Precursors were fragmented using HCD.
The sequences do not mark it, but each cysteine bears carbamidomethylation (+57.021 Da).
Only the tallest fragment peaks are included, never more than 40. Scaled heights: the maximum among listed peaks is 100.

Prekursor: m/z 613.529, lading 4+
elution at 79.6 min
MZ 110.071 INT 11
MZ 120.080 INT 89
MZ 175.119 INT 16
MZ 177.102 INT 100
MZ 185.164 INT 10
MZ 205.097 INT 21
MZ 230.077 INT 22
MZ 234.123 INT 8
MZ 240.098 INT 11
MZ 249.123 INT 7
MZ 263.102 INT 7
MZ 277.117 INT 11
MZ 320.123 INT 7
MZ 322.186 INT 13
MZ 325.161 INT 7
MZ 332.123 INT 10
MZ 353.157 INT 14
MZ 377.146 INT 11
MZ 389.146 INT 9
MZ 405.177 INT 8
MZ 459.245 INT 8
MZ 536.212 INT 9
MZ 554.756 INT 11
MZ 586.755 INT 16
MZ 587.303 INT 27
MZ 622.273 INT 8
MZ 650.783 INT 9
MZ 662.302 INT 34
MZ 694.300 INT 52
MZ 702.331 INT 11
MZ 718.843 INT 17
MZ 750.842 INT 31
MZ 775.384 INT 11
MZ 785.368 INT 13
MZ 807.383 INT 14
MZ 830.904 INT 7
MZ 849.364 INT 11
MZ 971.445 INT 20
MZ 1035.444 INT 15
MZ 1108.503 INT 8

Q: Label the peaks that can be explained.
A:
177.102 a2
120.080 imm(F)
694.300 y11++
662.302 y11-CH4SO++
750.842 y12++
587.303 y4
230.077 int(DN)
205.097 b2
971.445 y7-CH4SO
718.843 y12-CH4SO++
175.119 y1
586.755 y8++
1035.444 y7
353.157 int(SGAH)
807.383 y13++
322.186 y2
785.368 y6-CH4SO
775.384 y13-CH4SO++
110.071 imm(H)
554.756 y8-CH4SO++
849.364 y6
702.331 y5
377.146 int(FDN)
277.117 int(FE)
650.783 y10++
405.177 int(FEQ)
1108.503 y8-CH4SO
459.245 y3
622.273 y9++
249.123 int(FE-CO)
263.102 int(FD)
320.123 b3

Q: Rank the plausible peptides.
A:
1. GFDNFEQLLSGAHWM[+15.9949]DQHFR, 0.99

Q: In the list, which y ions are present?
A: y1, y2, y3, y4, y5, y6, y7, y8, y9, y10, y11, y12 and y13.